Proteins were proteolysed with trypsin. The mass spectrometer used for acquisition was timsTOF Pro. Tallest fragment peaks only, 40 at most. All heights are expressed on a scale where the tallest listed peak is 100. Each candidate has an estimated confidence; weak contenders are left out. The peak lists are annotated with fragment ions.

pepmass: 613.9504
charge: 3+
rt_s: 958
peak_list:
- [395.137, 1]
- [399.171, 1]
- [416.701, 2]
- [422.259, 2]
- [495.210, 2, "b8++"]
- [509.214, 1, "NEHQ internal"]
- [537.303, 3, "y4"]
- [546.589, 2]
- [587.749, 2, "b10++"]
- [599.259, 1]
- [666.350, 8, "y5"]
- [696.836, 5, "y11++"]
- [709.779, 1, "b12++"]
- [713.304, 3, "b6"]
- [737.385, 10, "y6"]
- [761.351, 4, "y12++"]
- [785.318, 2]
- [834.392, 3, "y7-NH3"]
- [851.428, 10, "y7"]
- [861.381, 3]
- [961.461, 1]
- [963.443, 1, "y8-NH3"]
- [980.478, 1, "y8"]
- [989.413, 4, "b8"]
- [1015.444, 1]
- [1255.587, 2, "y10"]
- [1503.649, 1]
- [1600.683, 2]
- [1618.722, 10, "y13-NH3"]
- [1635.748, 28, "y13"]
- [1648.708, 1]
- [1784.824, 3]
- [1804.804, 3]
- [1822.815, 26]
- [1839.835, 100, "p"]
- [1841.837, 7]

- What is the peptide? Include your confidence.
  GFNEHQFENAEDFKK, 0.99

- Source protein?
  ABC transporter G family member 31 (AM587_10008848, A0A0W8D842), residues 419 to 433 (shared; other genes: 5).

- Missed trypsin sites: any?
  1 missed: after K14.

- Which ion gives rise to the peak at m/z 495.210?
  The identity of the m/z 495.210 peak is b8++: the first 8 residues (GFNEHQFE), charge 2+.